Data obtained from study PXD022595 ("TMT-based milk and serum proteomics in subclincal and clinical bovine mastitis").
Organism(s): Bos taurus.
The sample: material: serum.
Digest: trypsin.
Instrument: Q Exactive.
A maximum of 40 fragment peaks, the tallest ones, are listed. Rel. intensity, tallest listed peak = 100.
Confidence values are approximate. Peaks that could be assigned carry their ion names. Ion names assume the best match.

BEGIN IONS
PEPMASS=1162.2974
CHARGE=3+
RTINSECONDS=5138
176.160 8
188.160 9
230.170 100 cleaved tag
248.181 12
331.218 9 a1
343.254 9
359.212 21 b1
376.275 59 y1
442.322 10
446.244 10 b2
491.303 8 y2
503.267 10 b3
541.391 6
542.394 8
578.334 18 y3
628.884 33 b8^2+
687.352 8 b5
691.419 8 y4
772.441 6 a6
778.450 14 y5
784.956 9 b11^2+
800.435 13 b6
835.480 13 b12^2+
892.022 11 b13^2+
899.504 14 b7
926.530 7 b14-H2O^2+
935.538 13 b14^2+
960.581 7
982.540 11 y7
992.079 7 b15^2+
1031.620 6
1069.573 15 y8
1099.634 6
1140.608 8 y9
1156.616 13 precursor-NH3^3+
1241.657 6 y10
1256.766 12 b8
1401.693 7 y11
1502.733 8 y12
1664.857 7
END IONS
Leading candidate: [TMT6plex]-ESGPSLVK[TMT6plex]PSQTLSLTC[Carbamidomethyl]TASGFSLSDK[TMT6plex]
Conf.: 99%
Runners-up: none close
PTMs: a TMT 6/10/11-plex tag on the N-terminus, a TMT 6/10/11-plex tag on K8, carbamidomethylation on C17 and a TMT 6/10/11-plex tag on K27; Elemental formula: C143[13C]12H257N34[15N]3O50S; Theoretical neutral mass: 3483.8739 Da; Bond coverage: 22 of 26; Observed mass: 3483.870 Da